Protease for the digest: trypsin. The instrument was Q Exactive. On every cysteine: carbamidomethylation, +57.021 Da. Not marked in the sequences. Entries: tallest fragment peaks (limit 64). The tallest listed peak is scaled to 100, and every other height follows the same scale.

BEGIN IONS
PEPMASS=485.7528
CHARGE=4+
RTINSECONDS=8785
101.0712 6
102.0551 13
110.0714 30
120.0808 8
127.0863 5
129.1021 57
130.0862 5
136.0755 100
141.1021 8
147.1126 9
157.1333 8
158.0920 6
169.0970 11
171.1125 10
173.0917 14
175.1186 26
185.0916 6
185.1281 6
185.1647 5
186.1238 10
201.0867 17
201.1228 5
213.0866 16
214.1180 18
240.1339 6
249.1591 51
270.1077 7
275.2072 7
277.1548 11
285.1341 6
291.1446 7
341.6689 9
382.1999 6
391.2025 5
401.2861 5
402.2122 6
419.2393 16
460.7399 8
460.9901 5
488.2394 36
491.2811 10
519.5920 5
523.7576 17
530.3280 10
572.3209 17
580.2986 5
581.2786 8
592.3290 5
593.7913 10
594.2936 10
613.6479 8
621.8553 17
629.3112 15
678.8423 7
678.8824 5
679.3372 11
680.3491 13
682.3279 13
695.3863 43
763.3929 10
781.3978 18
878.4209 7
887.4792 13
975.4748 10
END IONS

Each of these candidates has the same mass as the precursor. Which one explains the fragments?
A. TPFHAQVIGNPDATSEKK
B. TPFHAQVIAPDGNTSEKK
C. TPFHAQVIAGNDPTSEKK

B, namely TPFHAQVIAPDGNTSEKK.

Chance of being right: 99%
Identified fragments: 101.0712 Q immonium, 102.0551 E immonium, 110.0714 H immonium, 120.0808 F immonium, 129.1021 y1-18, 130.0862 y1-17, 147.1126 y1, 171.1125 a2, 270.1077 int PDG, 275.2072 y2, 341.6689 b6^2, 382.1999 y7^2, 391.2025 b7^2, 488.2394 y9^2, 491.2811 y4, 523.7576 y10^2, 580.2986 y11^2, 581.2786 int PFHAQ, 592.3290 y5, 613.6479 y17^3, 680.3491 int PFHAQV, 682.3279 b6, 763.3929 y7, 781.3978 b7, 878.4209 y8, 975.4748 y9